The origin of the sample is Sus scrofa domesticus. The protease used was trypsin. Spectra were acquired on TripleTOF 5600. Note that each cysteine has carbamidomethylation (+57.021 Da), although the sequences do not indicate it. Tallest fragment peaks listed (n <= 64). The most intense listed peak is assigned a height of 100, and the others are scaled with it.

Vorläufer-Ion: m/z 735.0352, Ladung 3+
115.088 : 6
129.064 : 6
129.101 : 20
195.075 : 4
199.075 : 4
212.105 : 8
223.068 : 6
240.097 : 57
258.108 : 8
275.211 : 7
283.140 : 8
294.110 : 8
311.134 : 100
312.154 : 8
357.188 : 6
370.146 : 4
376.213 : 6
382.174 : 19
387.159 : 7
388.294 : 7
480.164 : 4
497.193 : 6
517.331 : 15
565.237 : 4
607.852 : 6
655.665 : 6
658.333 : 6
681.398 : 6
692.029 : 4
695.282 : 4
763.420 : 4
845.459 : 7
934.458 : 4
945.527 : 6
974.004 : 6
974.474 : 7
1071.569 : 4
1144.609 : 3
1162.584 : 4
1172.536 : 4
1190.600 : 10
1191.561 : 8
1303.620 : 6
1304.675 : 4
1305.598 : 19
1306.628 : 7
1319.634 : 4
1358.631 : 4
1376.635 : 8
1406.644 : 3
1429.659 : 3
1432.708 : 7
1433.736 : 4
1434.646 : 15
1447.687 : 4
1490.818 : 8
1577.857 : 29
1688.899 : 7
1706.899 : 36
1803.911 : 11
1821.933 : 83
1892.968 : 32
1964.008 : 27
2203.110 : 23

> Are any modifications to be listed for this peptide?
Yes, as follows: cyclisation to pyroglutamate on the N-terminus.

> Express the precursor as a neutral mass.
From (m/z − 1.00728) × 3 we get 2202.084 Da.

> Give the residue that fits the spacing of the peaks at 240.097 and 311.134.
A residue mass of 71.037, that of alanine (A), matches the observed gap of 71.037.

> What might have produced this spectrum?
- [Gln->pyro-Glu]-QQAADESEFLRAELDELKK, firm

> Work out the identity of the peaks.
311.13 b3; 1821.93 y15; 240.10 b2; 1706.90 y14; 1892.97 y16; 1577.86 y13; 1964.01 y17; 382.17 b4; 517.33 y4; 1803.91 y15-H2O; 212.11 a2; 283.14 a3; 294.11 b3-NH3; 1490.82 y12; 258.11 int(AAD); 1688.90 y14-H2O; 275.21 y2; 388.29 y3; 945.53 y8; 223.07 b2-NH3; 357.19 int(RAE); 497.19 b5; 607.85 y10++; 681.40 y11++; 974.00 y17-NH3++; 480.16 b5-NH3

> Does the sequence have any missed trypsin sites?
2 in total, after R11 and K18.